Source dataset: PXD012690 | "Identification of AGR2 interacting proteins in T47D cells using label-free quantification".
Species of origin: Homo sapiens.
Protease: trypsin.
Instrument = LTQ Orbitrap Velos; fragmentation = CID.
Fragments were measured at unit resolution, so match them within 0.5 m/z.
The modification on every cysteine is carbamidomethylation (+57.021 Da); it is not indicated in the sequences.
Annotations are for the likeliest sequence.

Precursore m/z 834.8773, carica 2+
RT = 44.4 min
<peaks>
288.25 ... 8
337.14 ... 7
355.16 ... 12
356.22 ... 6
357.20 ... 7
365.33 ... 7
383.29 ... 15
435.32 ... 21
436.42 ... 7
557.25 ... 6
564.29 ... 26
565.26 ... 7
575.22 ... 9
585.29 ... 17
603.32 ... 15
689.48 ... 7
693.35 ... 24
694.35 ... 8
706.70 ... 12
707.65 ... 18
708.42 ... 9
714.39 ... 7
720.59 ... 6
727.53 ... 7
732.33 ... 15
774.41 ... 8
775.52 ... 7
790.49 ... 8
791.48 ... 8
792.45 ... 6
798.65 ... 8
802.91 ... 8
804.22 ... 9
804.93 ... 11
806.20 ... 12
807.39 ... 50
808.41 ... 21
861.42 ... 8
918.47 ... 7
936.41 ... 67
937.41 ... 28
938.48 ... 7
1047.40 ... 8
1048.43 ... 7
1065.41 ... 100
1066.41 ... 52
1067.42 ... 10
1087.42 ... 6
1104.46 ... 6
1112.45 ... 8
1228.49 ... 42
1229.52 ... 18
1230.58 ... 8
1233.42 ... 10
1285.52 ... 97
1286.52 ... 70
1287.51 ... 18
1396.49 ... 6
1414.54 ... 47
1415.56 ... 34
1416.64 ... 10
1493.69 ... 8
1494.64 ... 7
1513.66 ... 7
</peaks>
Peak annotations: 288.25 (y2), 355.16 (a4), 383.29 (b4), 435.32 (y3), 436.42 (y3 M+1), 564.29 (y4), 565.26 (y4 M+1), 575.22 (a6), 585.29 (b6-H2O), 603.32 (b6), 693.35 (y5), 694.35 (y5 M+1), 707.65 (y11²⁺), 714.39 (b7-H2O), 732.33 (b7), 790.49 (y6-NH3), 806.20 (y13²⁺), 807.39 (y6), 808.41 (y6 M+1), 861.42 (b8), 918.47 (y7-H2O), 936.41 (y7), 937.41 (y7 M+1), 1047.40 (y8-H2O), 1065.41 (y8), 1066.41 (y8 M+1), 1087.42 (b10-NH3), 1104.46 (b10), 1228.49 (y9), 1229.52 (y9 M+1), 1233.42 (b11), 1285.52 (y10), 1286.52 (y10 M+1), 1396.49 (y11-H2O), 1414.54 (y11), 1415.56 (y11 M+1), 1493.69 (b13), 1494.64 (b13 M+1), 1513.66 (y12)
Possible identities:
  GPVEGYEENEEFLR isolated at M+1, 90%
Modified residues: none
Molecular formula: C73H106N18O27
Bonds covered: 13 of 13
Protein match: Multifunctional methyltransferase subunit TRM112-like protein (TRMT112, Q9UI30)
Position in protein: 69-82
Organism: Homo sapiens
Order not fixed by the main ion series: none